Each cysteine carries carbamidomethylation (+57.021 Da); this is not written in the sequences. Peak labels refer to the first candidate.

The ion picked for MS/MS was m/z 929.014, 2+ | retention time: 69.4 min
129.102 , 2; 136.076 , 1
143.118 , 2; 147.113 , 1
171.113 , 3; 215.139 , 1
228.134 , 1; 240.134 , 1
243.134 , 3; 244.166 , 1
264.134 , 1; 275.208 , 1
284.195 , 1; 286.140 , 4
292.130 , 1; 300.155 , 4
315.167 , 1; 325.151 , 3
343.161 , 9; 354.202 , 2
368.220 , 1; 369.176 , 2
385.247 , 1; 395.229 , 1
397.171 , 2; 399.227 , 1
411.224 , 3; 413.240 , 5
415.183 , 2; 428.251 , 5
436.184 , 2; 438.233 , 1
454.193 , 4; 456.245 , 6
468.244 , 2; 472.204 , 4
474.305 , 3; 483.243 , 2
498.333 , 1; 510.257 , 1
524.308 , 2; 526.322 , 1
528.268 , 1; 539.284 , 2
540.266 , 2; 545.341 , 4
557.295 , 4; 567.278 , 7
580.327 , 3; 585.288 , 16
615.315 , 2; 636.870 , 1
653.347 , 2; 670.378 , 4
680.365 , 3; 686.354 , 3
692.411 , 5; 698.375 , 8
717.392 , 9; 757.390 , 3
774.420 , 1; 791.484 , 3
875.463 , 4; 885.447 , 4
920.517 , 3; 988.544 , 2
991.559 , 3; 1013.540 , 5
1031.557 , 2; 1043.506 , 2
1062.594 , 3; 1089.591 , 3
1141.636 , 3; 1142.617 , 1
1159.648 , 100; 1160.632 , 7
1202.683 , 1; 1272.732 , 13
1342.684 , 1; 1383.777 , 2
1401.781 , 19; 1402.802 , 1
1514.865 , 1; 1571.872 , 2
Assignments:
147.113	y1 +K
275.208	y2 +K
474.305	y4 +AQ
545.341	y5 +A
692.411	y6 +F
791.484	y7 +V
920.517	y8 +E
991.559	y9 +A
1062.594	y10 +A
1159.648	y11 +P
580.327	y11++
1272.732	y12 +I
636.870	y12++
1401.781	y13 +E
1514.865	y14 +I
1571.872	y15 +G
286.140	b3 +GDL
343.161	b4 +G
456.245	b5 +I
585.288	b6 +E
698.375	b7 +I
129.102	y1-H2O
1141.636	y11-H2O
1142.617	y11-NH3
1383.777	y13-H2O
325.151	b4-H2O
438.233	b5-H2O
567.278	b6-H2O
680.365	b7-H2O
315.167	a4
428.251	a5
557.295	a6
670.378	a7
143.118	LG-CO internal
171.113	LG internal
215.139	IE-CO internal
240.134	PAA internal
243.134	IE internal
284.195	LGI internal
300.155	GIE internal
369.176	PAAE internal
399.227	DLGI internal
411.224	EIPA internal
413.240	LGIE internal
468.244	PAAEV internal
615.315	PAAEVF internal
Peptide call: GDLGIEIPAAEVFAAQKK (0.99)
Theoretical neutral mass: 1856.0044 Da; Bond coverage: 14 of 17; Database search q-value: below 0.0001; Protein: Pyruvate kinase (SMACR_04927, A0A8S8ZME6); Residues: 278-295; Stretches of unproven order: G1-L3, A15-Q16

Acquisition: The sample was prepared from Sordaria macrospora. Conditions of this sample: strain: R19027 (wild type); genotype: wild type; genome: PRJNA391581; material: mycelium; time: 7 days; medium: BMM liquid medium; method: trypsin digestion, pH 8. Protein digestion was performed with trypsin.